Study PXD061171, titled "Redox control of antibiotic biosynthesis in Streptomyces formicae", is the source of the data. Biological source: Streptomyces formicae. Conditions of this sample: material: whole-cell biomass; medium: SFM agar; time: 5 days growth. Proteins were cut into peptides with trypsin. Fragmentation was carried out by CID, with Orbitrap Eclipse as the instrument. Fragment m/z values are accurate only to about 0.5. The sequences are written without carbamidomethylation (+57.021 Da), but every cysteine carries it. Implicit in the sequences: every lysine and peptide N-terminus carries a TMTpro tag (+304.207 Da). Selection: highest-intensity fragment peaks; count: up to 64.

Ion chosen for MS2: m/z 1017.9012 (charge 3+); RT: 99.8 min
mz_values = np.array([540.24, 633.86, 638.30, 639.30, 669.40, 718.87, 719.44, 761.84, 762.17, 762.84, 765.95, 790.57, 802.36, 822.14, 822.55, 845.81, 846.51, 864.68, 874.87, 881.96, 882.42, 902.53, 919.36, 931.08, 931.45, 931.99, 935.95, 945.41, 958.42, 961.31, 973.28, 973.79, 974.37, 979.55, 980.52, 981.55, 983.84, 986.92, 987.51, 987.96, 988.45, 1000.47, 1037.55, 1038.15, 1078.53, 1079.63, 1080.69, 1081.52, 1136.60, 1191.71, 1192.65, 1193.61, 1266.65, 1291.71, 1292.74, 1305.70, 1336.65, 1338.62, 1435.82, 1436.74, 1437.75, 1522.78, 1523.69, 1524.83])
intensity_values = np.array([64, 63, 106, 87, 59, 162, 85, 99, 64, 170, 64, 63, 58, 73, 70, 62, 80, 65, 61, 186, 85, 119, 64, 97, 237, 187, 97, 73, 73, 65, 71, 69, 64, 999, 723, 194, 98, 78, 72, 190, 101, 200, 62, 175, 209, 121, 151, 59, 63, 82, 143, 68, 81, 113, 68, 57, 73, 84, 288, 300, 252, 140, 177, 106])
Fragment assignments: 882.42 [y(6)], 979.55 [y(7) +P], 1078.53 [y(8) +V], 1191.71 [y(9) +L], 765.95 [y(13) 2+], 958.42 [y(17) 2+], 902.53 [b(6)], 1136.60 [b(8) +AY], 1336.65 [b(10) +EA], 1435.82 [b(11) +V], 1522.78 [b(12) +S], 761.84 [b(12) 2+], 881.96 [b(15) 2+ +PAA], 931.45 [b(16) 2+ +V], 987.96 [b(17) 2+ +L], 980.52 [y(7) iso1], 1079.63 [y(8) iso1], 1436.74 [b(11) iso1]
Potential peptides:
- VDALQAAYEAVSPAAVLVPSSAEGK - fairly high, 90%
Monoisotopic mass: 3050.6785 Da
Mass error: +1.1 ppm
Protein match: Electron transfer flavoprotein, alpha subunit (KY5_0896c, A0A291Q368)
Location: 73-97
Organism: Streptomyces formicae
Residues whose order the peaks leave open: V1-A6, A7-Y8, E9-A10, P13-A15, S20-K25